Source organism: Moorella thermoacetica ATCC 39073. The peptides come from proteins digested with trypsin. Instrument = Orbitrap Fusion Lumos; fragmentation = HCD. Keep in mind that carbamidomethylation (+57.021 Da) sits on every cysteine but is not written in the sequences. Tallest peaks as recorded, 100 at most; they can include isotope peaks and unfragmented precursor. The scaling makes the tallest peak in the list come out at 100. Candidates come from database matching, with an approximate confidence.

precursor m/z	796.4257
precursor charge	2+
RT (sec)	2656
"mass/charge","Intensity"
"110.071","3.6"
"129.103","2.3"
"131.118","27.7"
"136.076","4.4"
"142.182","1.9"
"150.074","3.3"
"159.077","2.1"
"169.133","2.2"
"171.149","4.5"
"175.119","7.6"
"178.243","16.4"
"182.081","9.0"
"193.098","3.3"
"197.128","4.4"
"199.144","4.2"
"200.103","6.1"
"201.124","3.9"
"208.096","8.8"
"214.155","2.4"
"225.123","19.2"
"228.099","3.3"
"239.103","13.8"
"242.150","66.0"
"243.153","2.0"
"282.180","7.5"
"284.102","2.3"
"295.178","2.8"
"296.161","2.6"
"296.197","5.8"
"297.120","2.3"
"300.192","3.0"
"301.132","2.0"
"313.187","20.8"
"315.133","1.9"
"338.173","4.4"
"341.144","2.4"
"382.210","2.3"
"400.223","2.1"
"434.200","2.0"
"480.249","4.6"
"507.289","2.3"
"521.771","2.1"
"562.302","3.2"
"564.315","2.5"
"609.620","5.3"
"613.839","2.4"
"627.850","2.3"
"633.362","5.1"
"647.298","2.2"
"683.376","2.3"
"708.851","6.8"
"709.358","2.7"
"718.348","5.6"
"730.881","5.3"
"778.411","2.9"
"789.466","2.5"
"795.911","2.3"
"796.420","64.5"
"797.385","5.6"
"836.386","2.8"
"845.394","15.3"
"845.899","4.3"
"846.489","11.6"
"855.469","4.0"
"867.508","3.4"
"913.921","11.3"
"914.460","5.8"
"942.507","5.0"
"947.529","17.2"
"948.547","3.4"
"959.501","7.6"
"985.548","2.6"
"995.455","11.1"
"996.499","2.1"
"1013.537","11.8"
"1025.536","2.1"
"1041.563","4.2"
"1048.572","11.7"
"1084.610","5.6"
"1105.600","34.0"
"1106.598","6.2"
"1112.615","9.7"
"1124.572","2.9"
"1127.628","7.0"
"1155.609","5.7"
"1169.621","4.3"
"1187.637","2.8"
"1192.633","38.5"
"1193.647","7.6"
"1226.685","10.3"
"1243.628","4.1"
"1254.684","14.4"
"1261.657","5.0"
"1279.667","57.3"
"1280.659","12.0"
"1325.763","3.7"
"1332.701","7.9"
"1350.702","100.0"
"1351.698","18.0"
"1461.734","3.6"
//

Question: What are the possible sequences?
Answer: LQASSGTTGRPVVVGY [0.99]

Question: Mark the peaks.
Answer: immonium Y = 136.076 | int AS = 159.077 | int PV-28 = 169.133 | int VV-28 = 171.149 | y1 = 182.081 | int PV = 197.128 | int VV = 199.144 | int QA = 200.103 | a2 = 214.155 | b2-17 = 225.123 | y2 = 239.103 | b2 = 242.150 | b2 13C = 243.153 | b3-18 = 295.178 | b3-17 = 296.161 | int PVV = 296.197 | b3 = 313.187 | y3 = 338.173 | b4-18 = 382.210 | b4 = 400.223 | b10^2 = 480.249 | b13^2 = 627.850 | y6 = 633.362 | y15-18^2 = 730.881 | y7 = 789.466 | y8 = 846.489 | y9 = 947.529 | b10 = 959.501 | y10 = 1048.572 | y11 = 1105.600 | y11 13C = 1106.598 | b12 = 1155.609 | y12 = 1192.633 | y12 13C = 1193.647 | a13 = 1226.685 | b13 = 1254.684 | y13-18 = 1261.657 | y13 = 1279.667 | y14-18 = 1332.701 | y14 = 1350.702 | y14 13C = 1351.698 | y15-17 = 1461.734

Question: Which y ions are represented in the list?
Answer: y1, y2, y3, y6, y7, y8, y9, y10, y11, y12, y13 and y14.

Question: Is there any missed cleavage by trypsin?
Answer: Count: 0.